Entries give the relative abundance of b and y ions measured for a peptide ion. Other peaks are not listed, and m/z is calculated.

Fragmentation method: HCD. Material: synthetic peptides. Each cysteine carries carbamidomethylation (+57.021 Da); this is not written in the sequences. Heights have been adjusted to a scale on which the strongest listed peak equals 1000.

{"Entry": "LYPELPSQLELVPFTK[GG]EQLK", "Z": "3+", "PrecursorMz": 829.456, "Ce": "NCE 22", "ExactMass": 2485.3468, "msms": [[277.155,156,"b2"],[504.280,94,"y7²⁺"],[552.806,281,"y8²⁺"],[602.340,31,"y9²⁺"],[616.334,62,"b5"],[936.017,344,"y15²⁺"],[992.559,94,"y16²⁺"],[1007.552,94,"y7"],[1057.081,31,"y17²⁺"],[1104.605,344,"y8"],[1105.607,1000,"y18²⁺"]]}

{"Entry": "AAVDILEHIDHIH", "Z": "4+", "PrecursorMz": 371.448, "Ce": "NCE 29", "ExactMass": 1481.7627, "msms": [[143.081,250,"b2"],[156.077,1000,"y1"],[242.150,30,"b3"],[269.161,140,"y2"],[338.510,10,"y8³⁺"],[357.177,90,"b4"],[386.198,350,"y6²⁺"],[406.220,100,"y3"],[450.720,150,"y7²⁺"],[470.261,10,"b5"],[471.249,20,"y12³⁺"],[507.262,350,"y8²⁺"],[521.247,150,"y4"],[563.804,120,"y9²⁺"],[621.317,280,"y10²⁺"],[634.331,140,"y5"],[670.852,10,"y11²⁺"],[771.390,150,"y6"],[900.432,80,"y7"],[1013.516,50,"y8"]]}

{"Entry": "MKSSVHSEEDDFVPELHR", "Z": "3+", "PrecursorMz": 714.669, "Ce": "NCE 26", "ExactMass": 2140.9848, "msms": [[175.119,24,"y1"],[260.143,35,"b2"],[326.182,412,"y5²⁺"],[375.716,35,"y6²⁺"],[425.262,35,"y3"],[506.764,12,"y8²⁺"],[565.743,35,"b10²⁺"],[623.256,118,"b11²⁺"],[651.357,1000,"y5"],[670.334,12,"b6"],[696.790,376,"b12²⁺"],[736.836,12,"y12²⁺"],[746.325,471,"b13²⁺"],[750.426,82,"y6"],[805.366,35,"y13²⁺"],[897.494,12,"y7"],[898.416,24,"y15²⁺"],[941.932,153,"y16²⁺"],[1005.979,35,"y17²⁺"],[1245.505,24,"b11"],[1392.574,47,"b12"],[1491.642,71,"b13"]]}

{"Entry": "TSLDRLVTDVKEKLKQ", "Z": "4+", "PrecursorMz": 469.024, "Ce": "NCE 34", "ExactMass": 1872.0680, "msms": [[147.076,730,"y1"],[189.087,320,"b2"],[275.171,240,"y2"],[287.153,10,"b5²⁺"],[343.695,20,"b6²⁺"],[387.248,380,"y6²⁺"],[388.255,140,"y3"],[436.782,1000,"y7²⁺"],[486.300,50,"y12³⁺"],[494.295,50,"y8²⁺"],[516.350,170,"y4"],[524.642,160,"y13³⁺"],[544.819,160,"y9²⁺"],[562.337,530,"y14³⁺"],[573.299,80,"b5"],[576.340,60,"b15³⁺"],[591.347,840,"y15³⁺"],[594.353,30,"y10²⁺"],[645.393,560,"y5"],[686.383,80,"b6"],[773.488,280,"y6"],[785.452,70,"b7"],[786.459,60,"y13²⁺"],[872.556,40,"y7"],[987.583,30,"y8"],[1001.526,70,"b9"],[1088.631,20,"y9"]]}

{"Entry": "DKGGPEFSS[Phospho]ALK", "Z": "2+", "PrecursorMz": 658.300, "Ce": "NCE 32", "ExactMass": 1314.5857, "msms": [[147.113,1000,"y1"],[244.129,700,"b2"],[260.197,890,"y2"],[301.151,260,"b3"],[331.234,130,"y3"],[358.172,320,"b4"],[479.718,50,"y8²⁺"],[584.267,170,"b6"],[731.336,260,"b7"],[732.333,200,"y6"],[818.368,70,"b8"],[958.428,350,"y8"],[1015.450,190,"y9"],[1072.471,690,"y10"],[1169.487,70,"b11"]]}

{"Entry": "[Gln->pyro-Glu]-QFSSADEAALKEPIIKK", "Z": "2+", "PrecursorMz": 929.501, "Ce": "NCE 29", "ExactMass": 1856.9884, "msms": [[147.113,260,"y1"],[259.108,50,"b2"],[275.208,950,"y2"],[346.140,190,"b3"],[388.292,400,"y3"],[433.172,200,"b4"],[501.376,30,"y4"],[504.209,320,"b5"],[520.347,40,"y9²⁺"],[555.866,150,"y10²⁺"],[566.269,40,"b11²⁺"],[598.429,1000,"y5"],[619.236,450,"b6"],[620.387,570,"y11²⁺"],[630.791,50,"b12²⁺"],[677.901,180,"y12²⁺"],[679.317,30,"b13²⁺"],[713.419,170,"y13²⁺"],[727.471,400,"y6"],[748.278,470,"b7"],[756.935,160,"y14²⁺"],[800.451,170,"y15²⁺"],[819.316,670,"b8"],[855.566,530,"y7"],[890.353,580,"b9"],[968.650,550,"y8"],[1003.437,190,"b10"],[1039.687,650,"y9"],[1110.724,470,"y10"],[1239.767,220,"y11"],[1260.574,640,"b12"],[1354.794,270,"y12"],[1357.627,50,"b13"],[1425.831,90,"y13"],[1470.711,310,"b14"],[1512.863,30,"y14"],[1583.795,270,"b15"],[1711.890,50,"b16"]]}

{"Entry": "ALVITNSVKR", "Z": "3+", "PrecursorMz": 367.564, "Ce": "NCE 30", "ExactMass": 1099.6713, "msms": [[175.119,110,"y1"],[185.128,230,"b2"],[284.197,20,"b3"],[302.182,60,"y5²⁺"],[303.214,40,"y2"],[352.706,340,"y6²⁺"],[402.282,50,"y3"],[409.248,310,"y7²⁺"],[458.782,100,"y8²⁺"],[489.314,160,"y4"],[603.357,320,"y5"],[704.405,1000,"y6"],[817.489,130,"y7"]]}

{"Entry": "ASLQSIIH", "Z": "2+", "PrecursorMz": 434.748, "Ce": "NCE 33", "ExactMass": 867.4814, "msms": [[156.077,1000,"y1"],[159.076,160,"b2"],[269.161,530,"y2"],[272.160,10,"b3"],[299.171,30,"y5²⁺"],[355.713,40,"y6²⁺"],[382.245,90,"y3"],[469.277,480,"y4"],[597.336,250,"y5"],[710.420,130,"y6"],[797.452,50,"y7"]]}